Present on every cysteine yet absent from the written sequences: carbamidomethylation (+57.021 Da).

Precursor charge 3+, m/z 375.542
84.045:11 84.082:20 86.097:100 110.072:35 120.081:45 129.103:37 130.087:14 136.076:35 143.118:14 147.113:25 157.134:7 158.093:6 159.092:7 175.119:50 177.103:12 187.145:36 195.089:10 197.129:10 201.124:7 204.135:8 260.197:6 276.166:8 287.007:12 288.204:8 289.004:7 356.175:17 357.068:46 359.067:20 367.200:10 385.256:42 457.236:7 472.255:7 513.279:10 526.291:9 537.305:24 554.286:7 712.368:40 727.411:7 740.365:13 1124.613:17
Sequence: HRYPWPLR
Match confidence: 0.99
Lower-ranked matches: none in contention
Formula: C54H77N17O10; Intensity explained: 47%; Cleavages seen: 5 of 7; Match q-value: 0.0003; Neutral mass: 1123.604 Da
Labelled peaks:
ion	m/z
y(1) +R	175.119
y(2) +L	288.204
y(3) +P	385.256
b(3) +HRY	457.236
b(4) +P	554.286
b(5) +W	740.365
y(1)-NH3	158.093
a(4)	526.291
a(5)	712.368
prec	1124.613
imm L/I	86.097
imm H	110.072
imm Y	136.076
imm W	159.092

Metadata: The sample was prepared from Enterobacter cloacae. Digestion was done with trypsin. MS/MS acquired on Q Exactive Plus. Peaks come from MaxQuant's processed lists, in which most multiply charged fragments are given as 1+.